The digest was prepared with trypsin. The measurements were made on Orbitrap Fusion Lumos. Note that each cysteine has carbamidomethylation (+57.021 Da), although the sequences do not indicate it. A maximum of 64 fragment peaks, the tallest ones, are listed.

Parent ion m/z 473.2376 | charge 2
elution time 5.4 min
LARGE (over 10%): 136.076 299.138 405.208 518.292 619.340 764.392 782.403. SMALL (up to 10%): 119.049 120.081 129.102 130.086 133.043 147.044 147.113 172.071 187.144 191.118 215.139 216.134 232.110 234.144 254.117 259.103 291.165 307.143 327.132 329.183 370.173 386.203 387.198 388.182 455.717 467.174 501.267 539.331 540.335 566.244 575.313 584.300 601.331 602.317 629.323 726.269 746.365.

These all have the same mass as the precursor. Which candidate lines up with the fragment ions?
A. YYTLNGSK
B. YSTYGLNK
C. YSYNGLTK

Answer: A
How many b and y ions does each candidate match? 8 for A, 3 for B and 2 for C.

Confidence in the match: 0.99
Fragment annotation:
mz,ion
136.076,imm Y
619.340,y6
299.138,a2
782.403,y7
405.208,y4
764.392,y7-H2O
518.292,y5
291.165,y3
388.182,y4-NH3
129.102,y1-H2O
327.132,b2
602.317,y6-NH3
234.144,y2
601.331,y6-H2O
187.144,int TL-CO
147.113,y1
259.103,int NGS
215.139,int TL
501.267,y5-NH3
130.086,y1-NH3
172.071,int NG
387.198,y4-H2O
216.134,y2-H2O
386.203,int TLNG
329.183,int TLN